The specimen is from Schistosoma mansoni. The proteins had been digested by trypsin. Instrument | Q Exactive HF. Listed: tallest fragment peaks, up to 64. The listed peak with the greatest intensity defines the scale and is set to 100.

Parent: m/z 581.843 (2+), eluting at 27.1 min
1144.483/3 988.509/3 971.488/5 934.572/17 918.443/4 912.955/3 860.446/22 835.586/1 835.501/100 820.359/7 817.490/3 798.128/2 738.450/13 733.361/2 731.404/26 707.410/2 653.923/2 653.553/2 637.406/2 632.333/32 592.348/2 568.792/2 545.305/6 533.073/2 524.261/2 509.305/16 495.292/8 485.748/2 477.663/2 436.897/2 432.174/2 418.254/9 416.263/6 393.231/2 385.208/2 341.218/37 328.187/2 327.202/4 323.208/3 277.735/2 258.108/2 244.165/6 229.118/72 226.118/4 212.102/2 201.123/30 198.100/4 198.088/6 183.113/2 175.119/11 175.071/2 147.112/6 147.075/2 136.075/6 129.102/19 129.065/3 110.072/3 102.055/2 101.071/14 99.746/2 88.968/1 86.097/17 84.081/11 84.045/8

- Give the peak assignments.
  y8 = 835.501, b2 = 229.118, y3 = 341.218, a2 = 201.123, y1-H2O = 129.102, y9 = 934.572, y5 = 509.305, y7 = 738.450, immonium K-NH3 = 84.081, y8²⁺ = 418.254, immonium E-H2O = 84.045, int. PTKPA = 495.292, y2 = 244.165, y1 = 147.112, int. PTK = 327.202, y3-H2O = 323.208, y8-H2O = 817.490, immonium E = 102.055, int. PTKPAP = 592.348, b3 = 328.187, y6 = 637.406

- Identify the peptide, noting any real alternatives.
  VEVPTKPAPPK
How sure: 99%
Probable co-eluting peptide: SSQEVSELQR (2+), giving b2 = 175.071, y1 = 175.119, y3 = 416.263, b4 = 432.174, y4 = 545.305, y5 = 632.333, y6 = 731.404, y7 = 860.446, y8 = 988.509